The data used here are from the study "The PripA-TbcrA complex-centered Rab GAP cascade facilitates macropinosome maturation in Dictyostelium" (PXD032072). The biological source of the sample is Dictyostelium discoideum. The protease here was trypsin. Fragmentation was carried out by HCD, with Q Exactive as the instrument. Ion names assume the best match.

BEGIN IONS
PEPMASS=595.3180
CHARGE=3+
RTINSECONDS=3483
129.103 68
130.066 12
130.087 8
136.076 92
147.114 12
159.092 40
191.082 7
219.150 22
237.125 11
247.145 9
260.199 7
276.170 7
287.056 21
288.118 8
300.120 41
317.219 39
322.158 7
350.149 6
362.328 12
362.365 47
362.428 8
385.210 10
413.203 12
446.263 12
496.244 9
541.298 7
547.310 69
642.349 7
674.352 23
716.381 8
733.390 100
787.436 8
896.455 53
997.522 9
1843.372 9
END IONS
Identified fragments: 733.39 = y6; 136.08 = imm. Y; 547.31 = y5; 129.10 = y1-H2O; 896.46 = y7; 300.12 = internal PSD; 159.09 = imm. W; 317.22 = y3; 674.35 = b6; 219.15 = a2; 446.26 = y4; 147.11 = y1; 413.20 = internal PSDL; 247.15 = b2; 787.44 = b7; 288.12 = internal TEG; 130.09 = y1-NH3; 276.17 = internal FK; 260.20 = y2; 322.16 = internal YW-CO; 350.15 = internal YW
Match: VFKPSDLTYWTEGLK
Estimated probability: 99%
Lower-ranked matches: none found
PTMs: none
Chemical formula: C85H126N18O24
Precursor mass error: +7.2 ppm
Explained intensity: 78%
Bonds covered: 10 of 14
From protein: PH domain-containing protein DDB_G0275795 (DDB_G0275795, Q1ZXL0)
Protein positions: 198-212
Protein's organism: Dictyostelium discoideum
Observed mass: 1782.932 Da